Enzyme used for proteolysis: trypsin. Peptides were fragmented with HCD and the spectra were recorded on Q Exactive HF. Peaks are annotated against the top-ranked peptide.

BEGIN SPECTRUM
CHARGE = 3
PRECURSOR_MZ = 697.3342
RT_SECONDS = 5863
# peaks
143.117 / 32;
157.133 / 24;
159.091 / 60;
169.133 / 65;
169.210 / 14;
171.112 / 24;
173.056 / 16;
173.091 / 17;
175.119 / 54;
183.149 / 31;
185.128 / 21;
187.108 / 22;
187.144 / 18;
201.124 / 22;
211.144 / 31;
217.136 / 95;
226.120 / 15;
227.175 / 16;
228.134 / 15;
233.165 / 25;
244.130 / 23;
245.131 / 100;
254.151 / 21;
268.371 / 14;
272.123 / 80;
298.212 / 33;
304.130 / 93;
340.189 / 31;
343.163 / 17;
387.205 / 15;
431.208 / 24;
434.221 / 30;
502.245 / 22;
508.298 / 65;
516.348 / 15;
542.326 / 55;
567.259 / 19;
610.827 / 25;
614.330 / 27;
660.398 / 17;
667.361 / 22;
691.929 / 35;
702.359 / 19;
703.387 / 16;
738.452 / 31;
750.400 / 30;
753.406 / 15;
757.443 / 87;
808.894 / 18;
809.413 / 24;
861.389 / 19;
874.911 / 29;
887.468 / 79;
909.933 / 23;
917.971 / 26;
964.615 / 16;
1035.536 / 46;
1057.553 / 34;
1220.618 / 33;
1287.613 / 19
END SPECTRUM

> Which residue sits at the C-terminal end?
R, that is, arginine.

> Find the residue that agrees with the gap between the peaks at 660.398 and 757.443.
The residue matching the gap of 97.045 is proline (P), residue mass 97.053.

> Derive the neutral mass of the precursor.
That works out to 2088.981 Da: (m/z − 1.00728) × 3.

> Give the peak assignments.
y1 at 175.119 | y3 at 434.221 | y5 at 660.398 | y6 at 757.443 | y8 at 1035.536 | y10 at 1287.613 | y13 2+ at 808.894 | y15 2+ at 909.933 | b2 at 173.056 | b3 at 272.123 | b4 at 343.163 | a3 at 244.130

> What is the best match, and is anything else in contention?
- GDVAMSEIDHFMPLLMQR - 0.99

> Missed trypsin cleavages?
The peptide contains none.

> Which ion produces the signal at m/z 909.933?
The peak at m/z 909.933 belongs to y15 2+, i.e. the last 15 residues (AMSEIDHFMPLLMQR), charge 2+.

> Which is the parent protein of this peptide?
AP-1 complex subunit mu-2 (AP1M2, Q3SYW1), residues 23 to 40.

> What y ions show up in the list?
y1, y3, y5, y6, y8, y10, y13 and y15.